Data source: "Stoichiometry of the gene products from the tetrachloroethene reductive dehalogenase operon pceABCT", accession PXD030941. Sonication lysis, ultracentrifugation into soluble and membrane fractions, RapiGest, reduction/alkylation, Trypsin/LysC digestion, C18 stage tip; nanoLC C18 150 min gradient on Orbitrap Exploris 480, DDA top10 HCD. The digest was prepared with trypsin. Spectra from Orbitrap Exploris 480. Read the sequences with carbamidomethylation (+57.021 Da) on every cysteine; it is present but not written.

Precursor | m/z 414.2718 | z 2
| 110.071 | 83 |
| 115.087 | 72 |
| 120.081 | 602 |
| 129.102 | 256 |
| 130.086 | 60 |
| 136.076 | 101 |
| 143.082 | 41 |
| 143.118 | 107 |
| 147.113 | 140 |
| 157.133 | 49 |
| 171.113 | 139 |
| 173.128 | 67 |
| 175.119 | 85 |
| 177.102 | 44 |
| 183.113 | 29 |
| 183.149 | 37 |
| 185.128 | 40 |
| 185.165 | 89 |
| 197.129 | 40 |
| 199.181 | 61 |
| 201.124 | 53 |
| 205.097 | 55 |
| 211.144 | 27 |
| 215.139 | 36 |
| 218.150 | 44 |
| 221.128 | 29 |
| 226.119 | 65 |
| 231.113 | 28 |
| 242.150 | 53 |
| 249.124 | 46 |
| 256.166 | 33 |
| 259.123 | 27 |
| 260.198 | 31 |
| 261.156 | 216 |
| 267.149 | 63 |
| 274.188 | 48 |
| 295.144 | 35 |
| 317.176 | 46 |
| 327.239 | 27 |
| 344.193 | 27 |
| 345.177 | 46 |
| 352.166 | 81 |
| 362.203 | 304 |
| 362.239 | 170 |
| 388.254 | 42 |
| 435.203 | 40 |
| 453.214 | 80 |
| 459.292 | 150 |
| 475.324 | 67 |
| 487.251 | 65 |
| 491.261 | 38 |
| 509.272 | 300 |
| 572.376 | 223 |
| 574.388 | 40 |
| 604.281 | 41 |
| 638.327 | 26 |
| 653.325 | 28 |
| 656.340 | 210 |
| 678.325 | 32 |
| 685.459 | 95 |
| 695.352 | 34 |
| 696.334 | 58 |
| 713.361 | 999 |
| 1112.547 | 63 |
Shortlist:
1. AAILAGLAK | 0.90
Modifications: none; Calculated monoisotopic mass: 826.5276 Da; Cleavages seen: 6 of 8; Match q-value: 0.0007; Neutral mass: 826.529 Da
Assignments: 115.087 = a2 | 129.102 = y1-H2O | 130.086 = y1-NH3 | 143.082 = b2 | 147.113 = y1 | 201.124 = y2-NH3 | 218.150 = y2 | 256.166 = b3 | 388.254 = y4 | 459.292 = y5 | 572.376 = y6 | 685.459 = y7